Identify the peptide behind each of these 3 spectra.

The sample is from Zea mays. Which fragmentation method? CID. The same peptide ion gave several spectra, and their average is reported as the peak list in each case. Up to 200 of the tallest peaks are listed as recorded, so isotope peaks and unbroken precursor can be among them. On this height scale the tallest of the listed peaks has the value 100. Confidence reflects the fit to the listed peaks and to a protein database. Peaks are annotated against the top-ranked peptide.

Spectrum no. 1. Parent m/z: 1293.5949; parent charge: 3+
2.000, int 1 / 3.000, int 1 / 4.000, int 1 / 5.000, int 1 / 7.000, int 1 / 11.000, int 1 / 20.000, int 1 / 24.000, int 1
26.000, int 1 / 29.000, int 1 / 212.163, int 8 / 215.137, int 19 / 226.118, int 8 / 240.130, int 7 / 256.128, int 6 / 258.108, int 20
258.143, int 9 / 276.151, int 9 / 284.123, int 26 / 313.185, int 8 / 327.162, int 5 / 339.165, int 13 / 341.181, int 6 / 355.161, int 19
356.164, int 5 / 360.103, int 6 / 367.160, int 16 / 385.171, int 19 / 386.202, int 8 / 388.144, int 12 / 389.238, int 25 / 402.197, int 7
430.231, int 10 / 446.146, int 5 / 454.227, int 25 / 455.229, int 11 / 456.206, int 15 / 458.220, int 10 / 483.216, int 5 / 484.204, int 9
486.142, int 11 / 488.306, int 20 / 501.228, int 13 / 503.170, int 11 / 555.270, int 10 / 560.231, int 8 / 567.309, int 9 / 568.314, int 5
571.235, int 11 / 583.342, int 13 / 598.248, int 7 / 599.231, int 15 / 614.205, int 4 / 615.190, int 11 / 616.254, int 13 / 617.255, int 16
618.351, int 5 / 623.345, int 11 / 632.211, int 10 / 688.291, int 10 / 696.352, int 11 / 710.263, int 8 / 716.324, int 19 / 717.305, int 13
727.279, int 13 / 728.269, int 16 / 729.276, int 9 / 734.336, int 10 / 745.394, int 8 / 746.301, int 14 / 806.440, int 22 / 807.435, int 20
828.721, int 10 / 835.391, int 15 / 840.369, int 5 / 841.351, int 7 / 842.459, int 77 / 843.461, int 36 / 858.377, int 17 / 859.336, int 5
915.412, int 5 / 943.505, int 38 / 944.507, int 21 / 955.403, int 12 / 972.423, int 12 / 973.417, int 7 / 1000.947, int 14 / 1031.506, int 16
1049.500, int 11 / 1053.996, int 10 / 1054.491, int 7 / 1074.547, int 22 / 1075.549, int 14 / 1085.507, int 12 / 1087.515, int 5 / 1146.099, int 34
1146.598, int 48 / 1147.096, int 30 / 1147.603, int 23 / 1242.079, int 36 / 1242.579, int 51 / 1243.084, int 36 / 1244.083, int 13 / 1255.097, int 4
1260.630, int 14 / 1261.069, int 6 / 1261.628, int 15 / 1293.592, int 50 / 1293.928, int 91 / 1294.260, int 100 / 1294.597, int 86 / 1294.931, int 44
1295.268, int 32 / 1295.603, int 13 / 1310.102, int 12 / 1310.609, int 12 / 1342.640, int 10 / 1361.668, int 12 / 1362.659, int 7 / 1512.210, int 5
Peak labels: 276.151 y2 | 389.238 y3 | 488.306 y4 | 842.459 y7 | 943.505 y8 | 1074.547 y9 | 1260.630 y10 | 1361.668 y11 | 1053.996 y17²⁺ | 215.137 b2 | 386.202 b4 | 501.228 b5 | 616.254 b6 | 858.377 b8 | 972.423 b9 | 1085.507 b10 | 258.143 y2-H2O | 483.216 b5-H2O | 484.204 b5-NH3 | 598.248 b6-H2O | 599.231 b6-NH3 | 728.269 b7-NH3 | 840.369 b8-H2O | 841.351 b8-NH3 | 955.403 b9-NH3 | 1293.592 parent³⁺ | 327.162 TPQ internal | 355.161 PQE internal | 360.103 DDE internal | 388.144 TGND internal | 402.197 GSEK internal | 454.227 PQEV internal | 456.206 TPQE internal | 560.231 PEFGE internal | 567.309 PQEVI internal | 696.352 PQEVIE internal | 746.301 PEFGEW internal | 356.164 PQE internal 13C | 455.229 PQEV internal 13C | 568.314 PQEVI internal 13C | 729.276 b7-NH3 13C | 843.461 y7 13C | 944.507 y8 13C | 973.417 b9 13C | 1054.491 y17²⁺ 13C | 1075.549 y9 13C | 1261.628 y10 13C | 1293.928 parent³⁺ 13C | 1294.260 parent³⁺ 13C2 | 1294.597 parent³⁺ 13C3 | 1362.659 y11 13C
Ranked matches: {"LTGNDDEINLNGDGSEKPEFGEWTWMTPQEVIEK": "high"}
Elemental formula: C169H252N42O61S
Monoisotopic mass: 3877.7629 Da
Bonds covered: 16 of 33

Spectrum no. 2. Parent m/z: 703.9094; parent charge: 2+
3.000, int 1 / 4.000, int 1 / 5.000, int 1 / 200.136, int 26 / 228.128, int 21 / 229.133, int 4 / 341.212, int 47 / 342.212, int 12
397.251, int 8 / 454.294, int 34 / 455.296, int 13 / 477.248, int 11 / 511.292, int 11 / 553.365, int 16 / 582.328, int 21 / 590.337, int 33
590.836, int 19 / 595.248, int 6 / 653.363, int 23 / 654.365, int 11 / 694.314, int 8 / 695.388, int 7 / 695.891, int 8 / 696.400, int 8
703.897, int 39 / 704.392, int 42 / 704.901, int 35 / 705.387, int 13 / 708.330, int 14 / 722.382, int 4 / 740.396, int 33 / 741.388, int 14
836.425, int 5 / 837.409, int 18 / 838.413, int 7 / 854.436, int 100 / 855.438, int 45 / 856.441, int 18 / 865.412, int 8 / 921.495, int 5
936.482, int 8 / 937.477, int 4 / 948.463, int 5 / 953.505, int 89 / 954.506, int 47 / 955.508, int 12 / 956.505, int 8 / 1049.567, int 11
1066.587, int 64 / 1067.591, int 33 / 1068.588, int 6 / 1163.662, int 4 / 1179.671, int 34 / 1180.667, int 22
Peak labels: 397.251 y3 | 511.292 y4 | 582.328 y5 | 653.363 y6 | 740.396 y7 | 854.436 y8 | 953.505 y9 | 1066.587 y10 | 1179.671 y11 | 590.337 y11²⁺ | 228.128 b2 | 341.212 b3 | 454.294 b4 | 553.365 b5 | 722.382 y7-H2O | 836.425 y8-H2O | 837.409 y8-NH3 | 936.482 y9-NH3 | 1049.567 y10-NH3 | 200.136 a2 | 695.388 parent-NH3²⁺ | 703.897 parent²⁺ | 229.133 b2 13C | 342.212 b3 13C | 455.296 b4 13C | 590.836 y11²⁺ 13C | 654.365 y6 13C | 695.891 parent-NH3²⁺ 13C | 696.400 parent-NH3²⁺ 13C2 | 704.392 parent²⁺ 13C | 704.901 parent²⁺ 13C2 | 741.388 y7 13C | 838.413 y8-NH3 13C | 855.438 y8 13C | 856.441 y8 13C2 | 937.477 y9-NH3 13C | 954.506 y9 13C | 955.508 y9 13C2 | 956.505 y9 13C3 | 1067.591 y10 13C | 1068.588 y10 13C2 | 1180.667 y11 13C
Ranked matches: {"NILLVNSAANHLK": "high"}
Elemental formula: C62H107N19O18
Monoisotopic mass: 1405.8041 Da
Bonds covered: 9 of 12

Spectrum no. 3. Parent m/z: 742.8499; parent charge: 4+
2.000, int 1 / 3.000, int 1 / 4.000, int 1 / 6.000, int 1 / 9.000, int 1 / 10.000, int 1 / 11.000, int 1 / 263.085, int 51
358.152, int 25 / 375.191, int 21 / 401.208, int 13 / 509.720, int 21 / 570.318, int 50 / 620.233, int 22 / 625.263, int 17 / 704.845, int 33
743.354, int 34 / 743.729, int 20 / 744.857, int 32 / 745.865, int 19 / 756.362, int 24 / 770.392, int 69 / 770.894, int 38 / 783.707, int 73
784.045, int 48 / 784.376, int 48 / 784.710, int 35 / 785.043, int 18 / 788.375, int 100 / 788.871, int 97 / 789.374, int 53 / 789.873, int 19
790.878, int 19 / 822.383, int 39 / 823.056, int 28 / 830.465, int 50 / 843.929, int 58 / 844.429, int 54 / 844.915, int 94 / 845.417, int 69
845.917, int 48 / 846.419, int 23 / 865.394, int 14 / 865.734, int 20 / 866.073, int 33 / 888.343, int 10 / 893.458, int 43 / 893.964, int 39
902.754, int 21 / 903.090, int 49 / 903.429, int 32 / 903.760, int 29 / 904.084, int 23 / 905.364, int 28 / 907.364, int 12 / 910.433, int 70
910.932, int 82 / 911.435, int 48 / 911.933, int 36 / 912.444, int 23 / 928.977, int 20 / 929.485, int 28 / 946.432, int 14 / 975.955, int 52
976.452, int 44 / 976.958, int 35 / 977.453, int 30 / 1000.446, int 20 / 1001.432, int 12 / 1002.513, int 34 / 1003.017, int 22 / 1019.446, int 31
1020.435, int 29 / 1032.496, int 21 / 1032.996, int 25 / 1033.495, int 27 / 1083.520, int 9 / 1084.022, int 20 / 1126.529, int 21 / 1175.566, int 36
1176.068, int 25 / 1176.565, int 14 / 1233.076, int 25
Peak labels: 744.857 y12²⁺ | 788.375 y13²⁺ | 844.915 y14²⁺ | 910.433 y15²⁺ | 975.955 y16²⁺ | 1032.496 y17²⁺ | 1126.529 y19²⁺ | 783.707 y20³⁺ | 902.754 y23³⁺ | 946.432 y24³⁺ | 263.085 b2 | 620.233 b5 | 905.364 b8 | 358.152 b3-H2O | 1000.446 b9-H2O | 784.045 y20³⁺ 13C | 784.376 y20³⁺ 13C2 | 784.710 y20³⁺ 13C3 | 788.871 y13²⁺ 13C | 789.374 y13²⁺ 13C2 | 789.873 y13²⁺ 13C3 | 845.417 y14²⁺ 13C | 845.917 y14²⁺ 13C2 | 846.419 y14²⁺ 13C3 | 903.090 y23³⁺ 13C | 903.429 y23³⁺ 13C2 | 903.760 y23³⁺ 13C3 | 910.932 y15²⁺ 13C | 911.435 y15²⁺ 13C2 | 911.933 y15²⁺ 13C3 | 976.452 y16²⁺ 13C | 976.958 y16²⁺ 13C2 | 977.453 y16²⁺ 13C3 | 1032.996 y17²⁺ 13C | 1033.495 y17²⁺ 13C2
Ranked matches: {"MMLEDPSTLMMISMEEDRPVKPTMR": "fairly high"}
Elemental formula: C123H210N32O40S6
Monoisotopic mass: 2967.3706 Da
Bonds covered: 10 of 24